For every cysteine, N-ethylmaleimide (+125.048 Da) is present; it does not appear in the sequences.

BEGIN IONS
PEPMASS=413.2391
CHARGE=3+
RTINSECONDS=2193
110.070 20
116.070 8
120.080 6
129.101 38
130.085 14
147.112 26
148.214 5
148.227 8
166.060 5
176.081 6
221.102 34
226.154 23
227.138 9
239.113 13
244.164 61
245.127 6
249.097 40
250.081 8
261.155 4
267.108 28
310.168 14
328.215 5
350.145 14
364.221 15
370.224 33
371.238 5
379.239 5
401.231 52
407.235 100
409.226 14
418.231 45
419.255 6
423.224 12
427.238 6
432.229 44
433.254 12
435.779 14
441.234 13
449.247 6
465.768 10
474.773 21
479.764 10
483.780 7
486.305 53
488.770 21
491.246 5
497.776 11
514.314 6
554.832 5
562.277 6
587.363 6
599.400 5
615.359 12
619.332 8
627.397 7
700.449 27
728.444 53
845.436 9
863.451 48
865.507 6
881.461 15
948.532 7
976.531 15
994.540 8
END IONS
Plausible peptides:
1. EHTIRPFIPK	confident, 99%
Precursor error: -2.0 ppm
Backbone bonds with an ion: 7 of 9
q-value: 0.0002
Neutral mass: 1236.695 Da
Residues the ladder does not order: R5-F7
Fragment ions: immonium H at 110.070, immonium F at 120.080, y1-18 at 129.101, y1-17 at 130.085, y1 at 147.112, y2-18 at 226.154, y2-17 at 227.138, a2 at 239.113, y2 at 244.164, internal PF at 245.127, b2-18 at 249.097, b2 at 267.108, b5-18^2 at 310.168, b3-18 at 350.145, y9^3 at 370.224, internal TIR at 371.238, y6^2 at 379.239, internal RPF at 401.231, precursor-18^3 at 407.235, b7-18^2 at 432.229, y7^2 at 435.779, b7^2 at 441.234, y8^2 at 486.305, b8-18^2 at 488.770, b8^2 at 497.776, internal IRPF at 514.314, y9^2 at 554.832, b5-18 at 619.332, b7-18 at 863.451, b7 at 881.461, b8-18 at 976.531, b8 at 994.540

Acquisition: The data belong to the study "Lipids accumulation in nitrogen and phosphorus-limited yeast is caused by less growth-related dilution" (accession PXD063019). Species listed for the study: Yarrowia lipolytica and Rhodotorula toruloides. The sample: strain: IFO0880; material: cells; method: label-free data-dependent acquisition, Orbitrap Fusion Lumos. Digestion protease: trypsin. The peptide ions were fragmented by HCD.